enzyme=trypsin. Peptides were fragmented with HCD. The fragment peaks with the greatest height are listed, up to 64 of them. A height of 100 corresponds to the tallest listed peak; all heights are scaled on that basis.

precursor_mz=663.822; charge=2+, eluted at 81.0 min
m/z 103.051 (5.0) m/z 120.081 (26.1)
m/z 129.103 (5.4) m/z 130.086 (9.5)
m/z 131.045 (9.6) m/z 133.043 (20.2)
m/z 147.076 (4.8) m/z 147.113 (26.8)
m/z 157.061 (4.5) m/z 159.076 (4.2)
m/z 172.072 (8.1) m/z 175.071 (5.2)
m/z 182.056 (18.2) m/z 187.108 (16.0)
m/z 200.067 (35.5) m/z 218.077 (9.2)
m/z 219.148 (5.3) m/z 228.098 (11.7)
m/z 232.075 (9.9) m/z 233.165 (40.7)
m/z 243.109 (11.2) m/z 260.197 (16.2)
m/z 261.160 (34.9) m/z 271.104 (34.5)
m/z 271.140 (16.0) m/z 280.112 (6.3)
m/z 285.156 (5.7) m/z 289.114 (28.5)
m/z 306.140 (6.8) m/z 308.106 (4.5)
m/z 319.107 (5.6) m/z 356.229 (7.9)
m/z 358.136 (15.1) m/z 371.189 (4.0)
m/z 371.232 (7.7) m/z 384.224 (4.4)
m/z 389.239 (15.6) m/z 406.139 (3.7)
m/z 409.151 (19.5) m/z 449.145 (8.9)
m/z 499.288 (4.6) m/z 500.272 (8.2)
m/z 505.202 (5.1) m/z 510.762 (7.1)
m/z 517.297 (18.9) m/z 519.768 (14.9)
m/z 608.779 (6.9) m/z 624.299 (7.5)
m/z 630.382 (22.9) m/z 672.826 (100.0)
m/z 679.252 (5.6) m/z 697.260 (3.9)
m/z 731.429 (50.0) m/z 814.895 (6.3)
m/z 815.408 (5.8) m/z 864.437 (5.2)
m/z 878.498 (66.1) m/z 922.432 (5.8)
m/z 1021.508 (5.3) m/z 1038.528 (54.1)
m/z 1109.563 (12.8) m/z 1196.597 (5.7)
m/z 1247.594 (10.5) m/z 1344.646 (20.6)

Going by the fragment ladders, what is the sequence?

The precursor ion at m/z 663.822 carries charge 2+, so its neutral mass is 1325.629 Da.

y series, read from the C-terminus, beginning at water plus a proton (19.018):
y1 147.113: +128.095 = K
y2 260.197: +113.084 = L/I
y3 389.239: +129.042 = E
y4 517.297: +128.058 = Q
y5 630.382: +113.085 = L/I
y6 731.429: +101.047 = T
y7 878.498: +147.069 = F
y8 1038.528: +160.030 = C(+57.02)
y9 1109.563: +71.035 = A
y10 1196.597: +87.034 = S
Taking the last y ion from MH+ leaves 130.04 = S with the terminal +43.01

b ions read from the N-terminal end; the starting point is a proton (1.007):
b1 131.045: +130.038 = S with the terminal +43.01
b2 218.077: +87.032 = S
b3 289.114: +71.037 = A
b4 449.145: +160.031 = C(+57.02)
b6 697.260: +248.115 = possibly F + T (order not shown)

(carb)-SSAC(cam)FTLQELK, calculated mass 1325.629 Da, is the peptide that was matched. The ladders do not distinguish L from I.

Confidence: confident
What each peak is: 147.113 [y1], 260.197 [y2], 389.239 [y3], 517.297 [y4], 630.382 [y5], 731.429 [y6], 878.498 [y7], 1038.528 [y8], 519.768 [y8^2+], 1109.563 [y9], 1196.597 [y10], 131.045 [b1], 218.077 [b2], 289.114 [b3], 449.145 [b4], 697.260 [b6], 129.103 [y1-18], 130.086 [y1-17], 371.232 [y3-18], 499.288 [y4-18], 500.272 [y4-17], 1021.508 [y8-17], 510.762 [y8-18^2+], 200.067 [b2-18], 271.104 [b3-18], 679.252 [b6-18], 103.051 [a1], 159.076 [internal SA], 232.075 [internal AC(cam)], 280.112 [internal C(cam)F-28], 308.106 [internal C(cam)F], 319.107 [internal SAC(cam)], 371.189 [internal LQE], 409.151 [internal C(cam)FT], 120.081 [Imm-F], 133.043 [Imm-C(cam)]